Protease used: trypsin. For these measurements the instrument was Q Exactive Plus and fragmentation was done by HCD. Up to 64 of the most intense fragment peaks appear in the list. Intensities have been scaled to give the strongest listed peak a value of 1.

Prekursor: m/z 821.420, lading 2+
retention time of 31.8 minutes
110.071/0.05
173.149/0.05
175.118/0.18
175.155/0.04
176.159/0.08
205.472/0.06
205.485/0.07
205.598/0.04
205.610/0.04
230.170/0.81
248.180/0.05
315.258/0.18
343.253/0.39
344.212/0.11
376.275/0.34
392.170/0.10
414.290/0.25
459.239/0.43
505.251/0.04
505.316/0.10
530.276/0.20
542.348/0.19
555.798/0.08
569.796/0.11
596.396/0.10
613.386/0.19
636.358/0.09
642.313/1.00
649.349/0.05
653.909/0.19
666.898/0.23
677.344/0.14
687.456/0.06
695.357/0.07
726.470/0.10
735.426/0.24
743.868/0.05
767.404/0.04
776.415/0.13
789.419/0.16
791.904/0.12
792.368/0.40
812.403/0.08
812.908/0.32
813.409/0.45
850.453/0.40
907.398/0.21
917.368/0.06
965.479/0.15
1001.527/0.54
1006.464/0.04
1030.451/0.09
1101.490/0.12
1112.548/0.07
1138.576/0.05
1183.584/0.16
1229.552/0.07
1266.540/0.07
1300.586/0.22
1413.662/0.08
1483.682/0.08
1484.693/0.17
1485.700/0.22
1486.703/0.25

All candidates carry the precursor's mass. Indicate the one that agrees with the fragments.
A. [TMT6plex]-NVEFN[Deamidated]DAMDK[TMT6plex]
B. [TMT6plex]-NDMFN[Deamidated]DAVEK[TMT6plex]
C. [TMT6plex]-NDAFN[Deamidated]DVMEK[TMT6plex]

C

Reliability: good
Identified fragments: 230.170 [whole tag] | 344.212 [b1] | 376.275 [y1] | 459.239 [b2] | 505.316 [y2] | 530.276 [b3] | 636.358 [y3] | 649.349 [a4] | 677.344 [b4] | 735.426 [y4] | 792.368 [b5] | 812.403 [precursor-H2O++] | 850.453 [y5] | 907.398 [b6] | 965.479 [y6] | 1006.464 [b7] | 1112.548 [y7] | 1183.584 [y8] | 1266.540 [b9]